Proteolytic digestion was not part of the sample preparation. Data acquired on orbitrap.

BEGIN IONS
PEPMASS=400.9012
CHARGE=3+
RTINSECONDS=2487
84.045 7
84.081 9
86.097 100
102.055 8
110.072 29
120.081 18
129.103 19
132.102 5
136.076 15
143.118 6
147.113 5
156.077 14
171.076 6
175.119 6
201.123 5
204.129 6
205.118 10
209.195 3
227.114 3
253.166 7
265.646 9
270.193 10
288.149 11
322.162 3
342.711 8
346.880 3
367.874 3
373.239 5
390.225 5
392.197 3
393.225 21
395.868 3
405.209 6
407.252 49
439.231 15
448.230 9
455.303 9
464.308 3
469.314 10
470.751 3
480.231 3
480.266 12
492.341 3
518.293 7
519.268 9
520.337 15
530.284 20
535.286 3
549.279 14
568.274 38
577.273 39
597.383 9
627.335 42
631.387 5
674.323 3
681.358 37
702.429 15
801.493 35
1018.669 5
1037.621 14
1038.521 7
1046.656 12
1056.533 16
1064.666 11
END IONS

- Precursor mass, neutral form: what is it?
  (m/z − 1.00728) × 3 = 1199.682 Da.

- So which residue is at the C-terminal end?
  Tyrosine (Y).

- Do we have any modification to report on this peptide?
  None.

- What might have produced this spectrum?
  IRHILETRY, firm, 99%

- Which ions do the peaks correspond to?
  immonium E-H2O at 84.045 | immonium L/I at 86.097 | immonium E at 102.055 | immonium H at 110.072 | immonium Y at 136.076 | b3 2+ at 204.129 | b2-NH3 at 253.166 | b2 at 270.193 | b3-NH3 at 390.225 | b3 at 407.252 | y3 at 439.231 | a4 at 492.341 | b4 at 520.337 | y4 at 568.274 | y5 at 681.358

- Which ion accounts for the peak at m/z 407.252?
  m/z 407.252 represents b3, namely the first 3 residues (IRH), charge 1+.

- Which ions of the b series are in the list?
  b2, b3 and b4.

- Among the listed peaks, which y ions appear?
  y3, y4 and y5.

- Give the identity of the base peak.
  m/z 86.097 is due to immonium L/I, that is, the immonium ion of leucine or isoleucine.